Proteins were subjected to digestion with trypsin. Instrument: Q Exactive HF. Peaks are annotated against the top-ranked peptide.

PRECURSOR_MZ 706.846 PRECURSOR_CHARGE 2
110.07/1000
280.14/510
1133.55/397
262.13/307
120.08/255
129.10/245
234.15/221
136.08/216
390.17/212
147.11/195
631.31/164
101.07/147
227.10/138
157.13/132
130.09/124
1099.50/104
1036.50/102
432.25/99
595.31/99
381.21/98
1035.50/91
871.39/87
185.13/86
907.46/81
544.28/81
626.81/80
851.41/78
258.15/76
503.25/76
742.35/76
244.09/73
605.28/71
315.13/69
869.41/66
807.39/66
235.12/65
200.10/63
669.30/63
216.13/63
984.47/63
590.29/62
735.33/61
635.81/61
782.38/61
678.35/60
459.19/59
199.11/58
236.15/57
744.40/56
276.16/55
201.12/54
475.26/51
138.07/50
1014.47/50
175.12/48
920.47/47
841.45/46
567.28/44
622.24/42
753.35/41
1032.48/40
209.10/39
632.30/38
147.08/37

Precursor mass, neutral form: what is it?
By the relation M = (m/z − 1.00728) × 2, M is 1411.677 Da.

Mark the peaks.
y1 +K (147.11), y2 +S (234.15), y3 +F (381.21), y4 +Y (544.28), y5 +S (631.31), y6 +I (744.40), y7 +Y (907.46), y8 +E (1036.50), y9 +P (1133.55), y9^2 (567.28), y10^2 +H (635.81), b3 +AAH (280.14), b6 +PEY (669.30), b7 +I (782.38), b8 +S (869.41), b9 +Y (1032.48), y1-18 (129.10), y1-17 (130.09), y2-18 (216.13), y10-18^2 (626.81), b3-18 (262.13), b8-18 (851.41), b9-18 (1014.47), int PE-28 (199.11), int IS (201.12), int AH (209.10), int PE (227.10), int HP (235.12), int PEY (390.17), int PEYI (503.25), int PEYIS (590.29), int PEYISY (753.35), imm(H) (110.07), imm(F) (120.08), imm(Y) (136.08)

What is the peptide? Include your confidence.
AAHPEYISYFSK
ID confidence: 0.99

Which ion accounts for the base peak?
The peak at m/z 110.07 is the ion imm(H), which here means the immonium ion of histidine.

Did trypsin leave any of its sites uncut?
Missed cleavages: none.

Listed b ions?
b3, b6, b7, b8 and b9.

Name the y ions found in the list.
y1, y2, y3, y4, y5, y6, y7, y8, y9 and y10.